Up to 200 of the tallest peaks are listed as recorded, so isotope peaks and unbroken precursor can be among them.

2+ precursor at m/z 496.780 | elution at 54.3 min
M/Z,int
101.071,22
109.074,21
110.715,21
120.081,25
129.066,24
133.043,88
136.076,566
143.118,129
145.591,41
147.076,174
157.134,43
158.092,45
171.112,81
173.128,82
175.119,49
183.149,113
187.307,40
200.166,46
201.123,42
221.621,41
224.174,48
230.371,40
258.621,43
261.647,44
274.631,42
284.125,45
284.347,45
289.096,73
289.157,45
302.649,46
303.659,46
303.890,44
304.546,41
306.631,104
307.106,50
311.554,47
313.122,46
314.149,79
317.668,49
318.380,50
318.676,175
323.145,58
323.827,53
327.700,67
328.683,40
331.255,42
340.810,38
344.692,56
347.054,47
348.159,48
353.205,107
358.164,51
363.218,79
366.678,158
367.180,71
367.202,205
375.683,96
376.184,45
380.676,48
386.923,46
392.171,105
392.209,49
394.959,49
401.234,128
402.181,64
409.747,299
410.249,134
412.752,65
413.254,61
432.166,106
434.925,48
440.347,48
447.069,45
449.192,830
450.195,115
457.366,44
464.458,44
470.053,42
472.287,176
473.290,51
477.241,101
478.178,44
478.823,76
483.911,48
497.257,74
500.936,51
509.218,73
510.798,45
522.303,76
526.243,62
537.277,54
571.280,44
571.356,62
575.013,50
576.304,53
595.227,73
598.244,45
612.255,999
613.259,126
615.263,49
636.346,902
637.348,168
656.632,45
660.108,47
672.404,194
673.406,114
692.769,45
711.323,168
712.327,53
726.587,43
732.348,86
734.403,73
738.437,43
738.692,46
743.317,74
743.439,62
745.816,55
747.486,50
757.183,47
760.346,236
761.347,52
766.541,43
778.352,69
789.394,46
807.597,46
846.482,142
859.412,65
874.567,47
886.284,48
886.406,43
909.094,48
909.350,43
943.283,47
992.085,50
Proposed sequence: VTIHANPIAG
Confidence: highly likely
Close rivals: none
Formula: C44H73N13O13
Calculated mass: 991.5451 Da
Explained intensity: 16%
From protein: Peptidyl-prolyl cis-trans isomerase (CHLRE_02g106150v5, A8I427)
Residues: 154-163
Taxon: Chlamydomonas reinhardtii
Precursor neutral mass: 991.545 Da
Order not fixed by the main ion series: V1-T2, I3-A5, A9-G10
Annotated peaks: y2 at 147.08 | b2 at 201.12 | b5 at 522.30 | b6 at 636.35 | b6^2+ at 318.68 | b7^2+ at 367.20 | b8 at 846.48 | y2-H2O at 129.07 | a2 at 173.13 | b6 iso1 at 637.35

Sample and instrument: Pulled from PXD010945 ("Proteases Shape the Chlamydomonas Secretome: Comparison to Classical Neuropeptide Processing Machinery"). The sample is from Chlamydomonas reinhardtii. Sample details: material: soluble secretome of mating gametes; extract: SDS-PAGE gel slice, tryptic digest. Digest: trypsin. Data acquired on Orbitrap Fusion.